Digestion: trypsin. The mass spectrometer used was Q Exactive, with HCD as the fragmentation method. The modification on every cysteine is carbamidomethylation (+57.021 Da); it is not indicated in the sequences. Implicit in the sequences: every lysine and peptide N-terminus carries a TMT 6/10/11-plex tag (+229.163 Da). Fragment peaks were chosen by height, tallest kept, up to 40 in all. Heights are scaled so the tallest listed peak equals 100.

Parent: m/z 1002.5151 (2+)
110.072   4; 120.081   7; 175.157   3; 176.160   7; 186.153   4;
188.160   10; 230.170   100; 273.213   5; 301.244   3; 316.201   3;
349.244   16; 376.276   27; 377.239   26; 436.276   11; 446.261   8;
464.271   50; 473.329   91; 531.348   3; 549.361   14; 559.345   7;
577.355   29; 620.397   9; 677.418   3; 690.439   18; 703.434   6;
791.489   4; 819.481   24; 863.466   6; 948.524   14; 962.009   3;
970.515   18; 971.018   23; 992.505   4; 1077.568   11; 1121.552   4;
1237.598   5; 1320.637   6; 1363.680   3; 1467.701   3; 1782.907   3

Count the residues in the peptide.
The peptide has 12 residues.

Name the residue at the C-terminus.
That is lysine (K).

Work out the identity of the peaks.
230.17 -> intact tag; 473.33 -> y2; 464.27 -> b2; 577.36 -> b3; 376.28 -> y1; 377.24 -> b1; 819.48 -> b5; 971.02 -> precursor-CH4SO²⁺+i; 690.44 -> b4; 970.52 -> precursor-CH4SO²⁺; 349.24 -> a1; 549.36 -> a3; 948.52 -> b6; 436.28 -> a2; 1077.57 -> b7; 620.40 -> y3; 446.26 -> b2-H2O; 559.35 -> b3-H2O; 120.08 -> Imm-F; 863.47 -> y5-CH4SO; 1320.64 -> b9-CH4SO; 703.43 -> y4-CH4SO; 1237.60 -> b8; 992.51 -> y6-CH4SO; 1121.55 -> y7-CH4SO; 791.49 -> a5; 1363.68 -> y9-CH4SO; 1467.70 -> b10-CH4SO

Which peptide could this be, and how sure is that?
{"FSILEEECM[+15.9949]FPK": "high"}

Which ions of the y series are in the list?
y1, y2 and y3.